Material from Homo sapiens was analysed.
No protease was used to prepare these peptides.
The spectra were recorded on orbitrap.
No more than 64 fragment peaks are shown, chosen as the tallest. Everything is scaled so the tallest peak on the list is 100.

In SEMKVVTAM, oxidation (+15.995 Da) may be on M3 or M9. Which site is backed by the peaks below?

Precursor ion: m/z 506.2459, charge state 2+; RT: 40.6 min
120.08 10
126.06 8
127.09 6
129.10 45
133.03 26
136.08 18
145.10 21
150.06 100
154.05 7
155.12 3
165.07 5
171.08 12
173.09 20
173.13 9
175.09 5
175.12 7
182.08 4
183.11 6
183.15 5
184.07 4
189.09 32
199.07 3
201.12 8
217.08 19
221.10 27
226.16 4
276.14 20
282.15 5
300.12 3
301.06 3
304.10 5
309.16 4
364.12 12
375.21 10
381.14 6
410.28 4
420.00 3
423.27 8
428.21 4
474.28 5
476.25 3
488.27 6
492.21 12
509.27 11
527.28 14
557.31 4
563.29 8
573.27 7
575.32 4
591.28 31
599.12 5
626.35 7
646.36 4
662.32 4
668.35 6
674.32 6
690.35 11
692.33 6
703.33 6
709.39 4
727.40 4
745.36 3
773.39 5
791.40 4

Judged by y1 at 150.06, y2 at 221.10 and b5 at 591.28, the fit is to M3 and not to M9. Answer: M3 (SEM[Oxidation]KVVTAM).

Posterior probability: 99%
Matched peaks:
| m/z | ion |
|---|---|
| 150.06 | y1 |
| 189.09 | a2 |
| 591.28 | b5 |
| 221.10 | y2 |
| 217.08 | b2 |
| 527.28 | b5-CH4SO |
| 364.12 | b3 |
| 492.21 | b4 |
| 690.35 | b6 |
| 375.21 | internal M[Oxidation]KV |
| 573.27 | b5-H2O |
| 626.35 | b6-CH4SO |
| 773.39 | b7-H2O |
| 474.28 | internal M[Oxidation]KVV |
| 791.40 | b7 |
| 727.40 | b7-CH4SO |
| 428.21 | b4-CH4SO |
| 199.07 | b2-H2O |
| 300.12 | b3-CH4SO |